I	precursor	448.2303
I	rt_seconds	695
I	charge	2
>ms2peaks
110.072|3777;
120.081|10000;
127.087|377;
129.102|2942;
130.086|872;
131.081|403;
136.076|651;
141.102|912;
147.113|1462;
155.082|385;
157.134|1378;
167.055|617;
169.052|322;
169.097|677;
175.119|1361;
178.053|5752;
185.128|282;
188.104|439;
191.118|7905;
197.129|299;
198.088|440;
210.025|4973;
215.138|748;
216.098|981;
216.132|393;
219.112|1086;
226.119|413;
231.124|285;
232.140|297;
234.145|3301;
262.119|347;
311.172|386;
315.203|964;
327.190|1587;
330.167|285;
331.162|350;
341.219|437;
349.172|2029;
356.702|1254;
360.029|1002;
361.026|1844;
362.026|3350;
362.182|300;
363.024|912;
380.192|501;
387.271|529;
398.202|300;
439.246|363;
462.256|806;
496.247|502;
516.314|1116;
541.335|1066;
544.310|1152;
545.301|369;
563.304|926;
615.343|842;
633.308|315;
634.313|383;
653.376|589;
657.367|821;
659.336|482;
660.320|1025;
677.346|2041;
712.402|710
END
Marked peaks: y1 +K = 147.113 | y2 +S = 234.145 | y3 +D = 349.172 | y4 +I = 462.256 | y5 +T = 563.304 | y6 +N = 677.346 | b2 +AF = 219.112 | y1-H2O = 129.102 | y1-NH3 = 130.086 | y2-H2O = 216.132 | y3-H2O = 331.162 | y6-H2O = 659.336 | y6-NH3 = 660.320 | a2 = 191.118 | internal-TID = 330.167 | F immonium = 120.081
Best match: AFNTIDSK [0.99]
Modified residues: none
Chemical formula: C39H62N10O14
Theoretical neutral mass: 894.4447 Da
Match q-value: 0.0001
Organism: Chlamydomonas reinhardtii
Measured neutral mass: 894.446 Da
Order taken from the database: A1-F2

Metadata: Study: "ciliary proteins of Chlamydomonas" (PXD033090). Biological source: Chlamydomonas reinhardtii. Sample conditions: strain: 21gr (CC-1690, mt+); genotype: wild type; material: cilia. Enzymatic digestion was performed using trypsin. Acquisition: HCD on Q Exactive HF.